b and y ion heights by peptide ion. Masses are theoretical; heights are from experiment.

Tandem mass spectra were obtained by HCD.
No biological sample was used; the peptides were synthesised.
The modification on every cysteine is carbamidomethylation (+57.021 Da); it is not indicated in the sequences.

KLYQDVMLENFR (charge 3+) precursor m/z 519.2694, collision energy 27
  '1120.571' '5' b9
  '1023.493' '8' y8
  '991.528' '43' b8
  '908.466' '15' y7
  '878.444' '388' b7
  '809.397' '589' y6
  '747.404' '687' b6
  '691.345' '4' b11++
  '678.357' '999' y5
  '648.335' '704' b5
  '565.273' '904' y4
  '533.308' '50' b4
  '496.268' '4' b8++
  '454.737' '3' y7++
  '439.726' '8' b7++
  '436.230' '310' y3
  '405.250' '22' b3
  '405.202' '67' y6++
  '374.205' '27' b6++
  '339.682' '124' y5++
  '324.671' '76' b5++
  '322.187' '51' y2
  '283.140' '7' y4++
  '267.158' '25' b4++
  '242.186' '22' b2
  '175.119' '51' y1

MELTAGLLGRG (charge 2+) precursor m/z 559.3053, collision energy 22
  '986.563' '178' y10
  '857.520' '997' y9
  '829.449' '96' b8
  '744.436' '999' y8
  '716.365' '114' b7
  '643.389' '685' y7
  '603.281' '50' b6
  '572.352' '978' y6
  '546.259' '236' b5
  '521.789' '244' b10++
  '515.330' '139' y5
  '493.785' '47' y10++
  '475.222' '259' b4
  '429.264' '182' y9++
  '402.246' '242' y4
  '374.174' '437' b3
  '372.722' '21' y8++
  '289.162' '263' y3
  '261.090' '980' b2
  '232.140' '30' y2

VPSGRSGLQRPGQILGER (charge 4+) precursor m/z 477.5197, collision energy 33
  '869.484' '18' y8
  '715.410' '2' y6
  '705.894' '16' y13++
  '662.378' '8' y12++
  '660.860' '6' b13++
  '633.867' '3' y11++
  '603.334' '999' y17+++
  '587.351' '16' y5
  '584.315' '3' b6
  '577.325' '14' y10++
  '570.983' '639' y16+++
  '568.320' '2' b11++
  '541.973' '54' y15+++
  '513.296' '3' y9++
  '474.267' '37' y4
  '441.743' '2' b9++
  '435.246' '10' y8++
  '398.223' '2' b12+++
  '361.183' '40' y3
  '304.162' '2' y2
  '237.637' '3' y4++
  '197.128' '15' b2
  '175.119' '42' y1

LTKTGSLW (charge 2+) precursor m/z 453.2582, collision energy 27
  '792.425' '185' y7
  '701.419' '142' b7
  '691.377' '180' y6
  '563.282' '321' y5
  '405.213' '47' y3
  '343.234' '85' b3
  '318.181' '142' y2
  '215.139' '124' b2
  '205.097' '999' y1

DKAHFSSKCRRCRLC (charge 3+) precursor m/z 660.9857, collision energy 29
  '869.414' '394' y13++
  '833.895' '354' y12++
  '765.366' '232' y11++
  '691.832' '210' y10++
  '460.737' '73' y6++
  '452.225' '180' b4
  '315.166' '120' b3
  '244.129' '109' b2
  '179.048' '999' y1

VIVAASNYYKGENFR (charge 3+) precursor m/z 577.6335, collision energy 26
  '1277.591' '7' y10
  '1190.559' '8' y9
  '1076.516' '15' y8
  '913.453' '37' y7
  '816.412' '55' y14++
  '759.870' '999' y13++
  '750.389' '38' y6
  '710.336' '450' y12++
  '674.818' '220' y11++
  '648.335' '7' b12++
  '639.299' '98' y10++
  '622.294' '81' y5
  '595.783' '21' y9++
  '565.273' '12' y4
  '538.762' '16' y8++
  '457.230' '5' y7++
  '454.302' '5' b5
  '436.230' '17' y3
  '383.265' '13' b4
  '312.228' '58' b3
  '283.140' '5' y4++
  '213.160' '365' b2
  '175.119' '19' y1

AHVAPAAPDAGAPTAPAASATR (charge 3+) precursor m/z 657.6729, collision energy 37
  '1070.559' '34' y12
  '1029.511' '88' b12
  '942.500' '235' y10
  '901.453' '69' b10
  '845.448' '126' y9
  '744.400' '193' y8
  '673.363' '999' y7
  '618.336' '130' b7
  '576.310' '110' y6
  '547.299' '54' b6
  '505.273' '93' y5
  '476.262' '34' b5
  '471.754' '20' y10++
  '434.236' '47' y4
  '379.209' '260' b4
  '372.704' '16' y8++
  '347.204' '22' y3
  '337.185' '149' y7++
  '309.672' '16' b7++
  '308.172' '62' b3
  '276.167' '16' y2
  '175.119' '79' y1

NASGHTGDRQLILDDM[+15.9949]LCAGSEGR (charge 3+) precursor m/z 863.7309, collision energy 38
  '1478.735' '88' b14
  '1137.540' '96' b11
  '1111.451' '82' y10
  '1007.459' '84' b18++
  '849.388' '352' y8
  '797.384' '151' b15++
  '736.304' '999' y7
  '682.357' '63' b13++
  '576.274' '648' y6
  '569.273' '423' b11++
  '568.247' '149' b6
  '512.731' '394' b10++
  '505.237' '480' y5
  '467.200' '148' b5
  '448.702' '98' b9++
  '448.215' '80' y4
  '361.183' '104' y3
  '273.119' '60' b3
  '232.140' '523' y2
  '186.087' '410' b2
  '181.095' '58' y3++
  '175.119' '638' y1

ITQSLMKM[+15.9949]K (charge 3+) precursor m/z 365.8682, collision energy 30
  '753.400' '999' y6
  '666.368' '211' y5
  '553.284' '410' y4
  '491.757' '382' y8++
  '441.233' '117' y7++
  '430.230' '191' b4
  '422.243' '390' y3
  '377.204' '115' y6++
  '294.148' '568' y2
  '277.145' '24' y4++
  '215.139' '89' b2
  '147.113' '195' y1

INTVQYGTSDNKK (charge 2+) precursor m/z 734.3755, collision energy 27
  '1354.660' '117' y12
  '1240.617' '357' y11
  '1139.569' '321' y10
  '1040.501' '999' y9
  '912.442' '934' y8
  '749.379' '599' y7
  '719.372' '72' b6
  '692.357' '139' y6
  '677.833' '380' y12++
  '620.812' '602' y11++
  '591.310' '94' y5
  '570.288' '85' y10++
  '556.309' '118' b5
  '520.754' '70' y9++
  '428.250' '235' b4
  '389.251' '129' y3
  '329.182' '553' b3
  '228.134' '493' b2
  '147.113' '167' y1